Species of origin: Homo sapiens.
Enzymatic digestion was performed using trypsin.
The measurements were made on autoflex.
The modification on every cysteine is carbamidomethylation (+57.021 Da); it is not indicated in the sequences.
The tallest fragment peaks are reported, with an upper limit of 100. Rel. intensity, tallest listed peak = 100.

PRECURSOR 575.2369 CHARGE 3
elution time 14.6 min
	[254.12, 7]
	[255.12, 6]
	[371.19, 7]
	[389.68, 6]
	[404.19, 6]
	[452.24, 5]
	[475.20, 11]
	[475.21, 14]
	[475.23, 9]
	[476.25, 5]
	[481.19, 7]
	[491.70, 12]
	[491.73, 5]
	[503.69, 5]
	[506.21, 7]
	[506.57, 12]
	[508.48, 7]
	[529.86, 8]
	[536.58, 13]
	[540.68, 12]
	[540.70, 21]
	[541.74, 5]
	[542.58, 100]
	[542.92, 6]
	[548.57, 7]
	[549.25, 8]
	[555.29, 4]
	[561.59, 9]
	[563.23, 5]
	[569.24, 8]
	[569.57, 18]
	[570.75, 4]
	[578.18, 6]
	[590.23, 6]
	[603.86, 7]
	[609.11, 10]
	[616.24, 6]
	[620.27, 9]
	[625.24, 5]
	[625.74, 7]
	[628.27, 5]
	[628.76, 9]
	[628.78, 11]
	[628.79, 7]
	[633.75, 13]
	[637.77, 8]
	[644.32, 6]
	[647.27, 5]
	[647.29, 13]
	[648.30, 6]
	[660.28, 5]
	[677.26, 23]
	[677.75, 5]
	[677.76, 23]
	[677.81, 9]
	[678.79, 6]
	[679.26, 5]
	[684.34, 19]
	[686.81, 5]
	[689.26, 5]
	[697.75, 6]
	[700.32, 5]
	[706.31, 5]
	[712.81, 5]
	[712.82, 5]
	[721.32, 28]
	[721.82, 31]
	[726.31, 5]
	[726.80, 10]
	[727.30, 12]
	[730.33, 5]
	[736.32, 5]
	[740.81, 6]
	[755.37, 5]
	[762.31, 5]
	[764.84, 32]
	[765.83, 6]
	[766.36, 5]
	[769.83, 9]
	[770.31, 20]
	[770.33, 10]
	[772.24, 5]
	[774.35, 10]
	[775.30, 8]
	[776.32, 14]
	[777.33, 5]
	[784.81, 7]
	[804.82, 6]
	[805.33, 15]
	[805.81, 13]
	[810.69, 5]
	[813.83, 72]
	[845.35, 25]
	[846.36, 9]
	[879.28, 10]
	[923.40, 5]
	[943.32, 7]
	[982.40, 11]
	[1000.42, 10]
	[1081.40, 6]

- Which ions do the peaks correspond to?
  b3-18 254.12
b4 371.19
y3 475.23
y8-98^2+ 491.70
y8^2+ 540.70
parent-98^3+ 542.58
parent-18^3+ 569.24
parent-17^3+ 569.57
y9^2+ 590.23
b12-18^2+ 616.24
b12^2+ 625.24
b12^2+ 13C 625.74
y11-98^2+ 628.27
y10^2+ 633.75
b7 644.32
y5 647.29
y11^2+ 677.26
y11^2+ 13C 677.76
y12-98^2+ 677.81
y13-98^2+ 721.32
y13-98^2+ 13C 721.82
b14-98^2+ 726.31
y12^2+ 726.80
y12^2+ 13C 727.30
y14-98^2+ 764.84
y13^2+ 770.31
b14^2+ 775.30
y6 776.32
y14-18^2+ 804.82
y14-17^2+ 805.33
y14^2+ 813.83
y7-98 845.35
y7 943.32
y8-98 982.40

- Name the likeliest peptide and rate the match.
  PSSVSSVHS(ph)EGDYHR 99%

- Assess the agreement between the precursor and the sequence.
  The theoretical m/z is 575.2406, which gives an error of -6.4 ppm.

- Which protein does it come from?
  Nuclear receptor corepressor 1 (NCOR1, O75376), residues 2350 to 2364.